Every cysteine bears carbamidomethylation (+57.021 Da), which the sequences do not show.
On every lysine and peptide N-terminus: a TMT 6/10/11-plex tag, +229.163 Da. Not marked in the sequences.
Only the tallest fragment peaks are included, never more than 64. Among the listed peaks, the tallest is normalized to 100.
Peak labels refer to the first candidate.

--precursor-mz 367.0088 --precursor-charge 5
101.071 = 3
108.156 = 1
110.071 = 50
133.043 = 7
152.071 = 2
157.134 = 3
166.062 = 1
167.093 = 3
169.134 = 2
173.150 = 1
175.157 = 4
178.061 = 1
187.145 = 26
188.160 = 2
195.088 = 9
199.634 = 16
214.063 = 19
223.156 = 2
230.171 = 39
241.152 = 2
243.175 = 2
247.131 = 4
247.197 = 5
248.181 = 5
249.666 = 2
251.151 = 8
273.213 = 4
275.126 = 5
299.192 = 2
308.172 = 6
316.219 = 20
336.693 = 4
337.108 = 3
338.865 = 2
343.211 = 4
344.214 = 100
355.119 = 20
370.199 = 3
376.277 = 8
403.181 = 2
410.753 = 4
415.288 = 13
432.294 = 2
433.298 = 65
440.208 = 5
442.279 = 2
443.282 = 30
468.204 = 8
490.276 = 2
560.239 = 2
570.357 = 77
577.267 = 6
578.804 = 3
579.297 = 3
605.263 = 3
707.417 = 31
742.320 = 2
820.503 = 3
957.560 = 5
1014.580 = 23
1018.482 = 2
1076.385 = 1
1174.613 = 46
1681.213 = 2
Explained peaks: 376.277 -> y1, 433.298 -> y2, 570.357 -> y3, 707.417 -> y4, 820.503 -> y5, 410.753 -> y5++, 957.560 -> y6, 1014.580 -> y7, 338.865 -> y7+++, 1174.613 -> y8, 344.214 -> b1, 443.282 -> b2, 579.297 -> y8-NH3++, 316.219 -> a1, 415.288 -> a2, 167.093 -> internal GH-CO, 195.088 -> internal GH, 223.156 -> internal HL-CO, 247.131 -> internal HH-CO, 251.151 -> internal HL, 275.126 -> internal HH, 308.172 -> internal GHL, 355.119 -> internal CGH, 468.204 -> internal LCGH, 110.071 -> Imm-H, 133.043 -> Imm-C(cam), 230.171 -> whole tag
Best match: NVTLCGHLHHGK, very strong, 99%
Modifications: only the fixed ones | Elemental formula: C74[13C]8H133N23[15N]2O20S | Monoisotopic mass: 1830.0089 Da | Precursor error: -0.7 ppm | Explained intensity: 80% | Taxon: Homo sapiens | Stretches of unproven order: T3-L4

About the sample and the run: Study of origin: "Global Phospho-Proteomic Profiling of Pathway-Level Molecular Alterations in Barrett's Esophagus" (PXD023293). The sample derives from Homo sapiens. Sample details: material: esophageal biopsy; multiplexed: Barrett's esophagus, paired adjacent normal and non-Barrett's control biopsies. Proteolysis: trypsin. MS/MS acquired on Q Exactive HF-X. Note that fragments of known charge are reported as if singly charged.